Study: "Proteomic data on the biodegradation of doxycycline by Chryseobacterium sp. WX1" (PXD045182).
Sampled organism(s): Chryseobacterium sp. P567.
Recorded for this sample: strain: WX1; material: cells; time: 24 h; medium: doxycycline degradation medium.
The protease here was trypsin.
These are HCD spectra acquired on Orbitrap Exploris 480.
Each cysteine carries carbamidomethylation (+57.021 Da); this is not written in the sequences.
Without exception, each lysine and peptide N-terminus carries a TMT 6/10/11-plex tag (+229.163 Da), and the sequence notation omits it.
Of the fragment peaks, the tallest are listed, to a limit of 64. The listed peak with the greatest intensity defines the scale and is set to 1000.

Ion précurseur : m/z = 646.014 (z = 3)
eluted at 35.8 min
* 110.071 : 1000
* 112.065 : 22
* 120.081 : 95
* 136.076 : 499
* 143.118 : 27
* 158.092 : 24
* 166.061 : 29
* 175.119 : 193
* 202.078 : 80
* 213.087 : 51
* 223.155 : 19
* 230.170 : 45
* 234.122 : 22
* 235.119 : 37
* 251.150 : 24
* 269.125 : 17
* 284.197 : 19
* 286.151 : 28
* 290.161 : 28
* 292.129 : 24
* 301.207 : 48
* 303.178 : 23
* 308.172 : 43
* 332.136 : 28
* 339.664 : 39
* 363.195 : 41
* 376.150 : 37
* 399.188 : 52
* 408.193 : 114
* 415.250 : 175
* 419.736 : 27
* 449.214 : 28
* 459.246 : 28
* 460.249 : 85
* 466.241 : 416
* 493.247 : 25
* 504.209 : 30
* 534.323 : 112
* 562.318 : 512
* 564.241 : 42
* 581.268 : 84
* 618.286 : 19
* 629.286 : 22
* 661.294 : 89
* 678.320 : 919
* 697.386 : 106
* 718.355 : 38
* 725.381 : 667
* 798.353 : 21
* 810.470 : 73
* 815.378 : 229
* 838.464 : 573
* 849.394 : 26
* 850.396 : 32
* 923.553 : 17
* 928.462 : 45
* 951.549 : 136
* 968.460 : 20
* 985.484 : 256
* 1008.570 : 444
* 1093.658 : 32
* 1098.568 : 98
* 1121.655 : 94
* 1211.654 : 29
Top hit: ANFYLIGIHPDYQR
ID confidence: near certain
Bond coverage: 13 of 13; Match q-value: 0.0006; Precursor neutral mass: 1935.020 Da; Order not fixed by the main ion series: none
Assigned peaks: 110.071 (imm H); 120.081 (imm F); 136.076 (imm Y); 158.092 (y1-NH3); 175.119 (y1); 213.087 (PD internal); 223.155 (IH-CO internal); 230.170 (whole tag); 235.119 (HP internal); 251.150 (IH internal); 284.197 (LIG internal); 286.151 (y2-NH3); 292.129 (YQ internal); 301.207 (b1); 303.178 (y2); 308.172 (GIH internal); 339.664 (y5++); 376.150 (PDY internal); 399.188 (y6-H2O++); 408.193 (y6++); 415.250 (b2); 449.214 (y3-NH3); 466.241 (y3); 493.247 (y8++); 504.209 (PDYQ internal); 534.323 (a3); 562.318 (b3); 564.241 (y4-NH3); 581.268 (y4); 661.294 (y5-NH3); 678.320 (y5); 697.386 (a4); 725.381 (b4); 798.353 (y6-NH3); 810.470 (a5); 815.378 (y6); 838.464 (b5); 923.553 (a6); 928.462 (y7); 951.549 (b6); 968.460 (y8-NH3); 985.484 (y8); 1008.570 (b7); 1093.658 (a8); 1098.568 (y9); 1121.655 (b8); 1211.654 (y10)